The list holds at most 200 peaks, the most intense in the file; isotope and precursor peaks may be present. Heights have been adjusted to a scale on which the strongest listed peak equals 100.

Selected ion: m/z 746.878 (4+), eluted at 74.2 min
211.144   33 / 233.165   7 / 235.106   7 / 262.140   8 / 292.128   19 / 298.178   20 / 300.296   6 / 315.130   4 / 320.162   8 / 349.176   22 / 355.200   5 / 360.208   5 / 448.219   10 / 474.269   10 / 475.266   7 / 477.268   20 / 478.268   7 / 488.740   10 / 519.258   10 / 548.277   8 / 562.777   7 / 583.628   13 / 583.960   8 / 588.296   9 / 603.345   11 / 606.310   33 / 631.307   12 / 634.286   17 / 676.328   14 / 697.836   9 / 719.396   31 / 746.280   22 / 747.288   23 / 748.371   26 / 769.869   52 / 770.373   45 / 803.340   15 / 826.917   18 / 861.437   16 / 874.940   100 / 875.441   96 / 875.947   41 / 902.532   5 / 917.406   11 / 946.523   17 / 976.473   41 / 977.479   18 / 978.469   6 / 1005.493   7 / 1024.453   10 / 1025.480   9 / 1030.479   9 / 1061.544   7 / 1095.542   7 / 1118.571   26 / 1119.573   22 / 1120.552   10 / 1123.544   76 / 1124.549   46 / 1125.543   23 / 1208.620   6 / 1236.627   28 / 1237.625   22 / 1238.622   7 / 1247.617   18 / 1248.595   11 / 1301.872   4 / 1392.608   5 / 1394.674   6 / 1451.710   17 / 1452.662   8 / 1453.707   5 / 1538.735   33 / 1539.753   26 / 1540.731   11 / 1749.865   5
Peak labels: 262.140 [y2] | 349.176 [y3] | 477.268 [y4] | 606.310 [y5] | 719.396 [y6] | 946.523 [y8] | 1061.544 [y9] | 1118.571 [y10] | 1247.617 [y11] | 1394.674 [y12] | 697.836 [y12(2+)] | 1451.710 [y13] | 1538.735 [y14] | 769.869 [y14(2+)] | 874.940 [y16(2+)] | 583.628 [y16(3+)] | 320.162 [b3] | 448.219 [b4] | 519.258 [b5] | 634.286 [b6] | 861.437 [b8] | 976.473 [b9] | 488.740 [b9(2+)] | 1123.544 [b10] | 1236.627 [b11] | 588.296 [y5-H2O] | 1095.542 [a10] | 211.144 [int IP] | 292.128 [int YQ] | 298.178 [int PIS] | 315.130 [int QAD] | 355.200 [int PISG] | 631.307 [int PISGFE] | 478.268 [y4 isotope] | 583.960 [y16(3+) isotope] | 770.373 [y14(2+) isotope] | 875.441 [y16(2+) isotope] | 875.947 [y16(2+) 2nd isotope] | 977.479 [b9 isotope] | 1119.573 [y10 isotope] | 1124.549 [b10 isotope] | 1125.543 [b10 2nd isotope] | 1237.625 [b11 isotope] | 1238.622 [b11 2nd isotope]
Candidate: VGYQADKVDFIPISGFEGDNLIEKSDK
How sure: 99%
Elemental formula: C134H206N32O45
Theoretical neutral mass: 2983.4815 Da
Bonds covered: 20 of 26
Source protein: Elongation factor 1-alpha (PF3D7_1357000, Q8I0P6)
Protein's organism: Plasmodium falciparum
Neutral mass: 2983.483 Da

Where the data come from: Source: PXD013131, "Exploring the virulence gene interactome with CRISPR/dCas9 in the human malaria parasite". Material from Plasmodium falciparum 3D7 was analysed. Formaldehyde cross-linked ring-stage parasites, nuclear chromatin sonicated, anti-HA immunoprecipitation of dCas9-3HA, on-bead trypsin/LysC digestion, C18 StageTip desalting; nanoLC-MS/MS data-dependent label-free on Q Exactive HF-X. Sample details: strain: 3D7. Digestion was done with trypsin. Data were collected with HCD fragmentation on Q Exactive HF-X.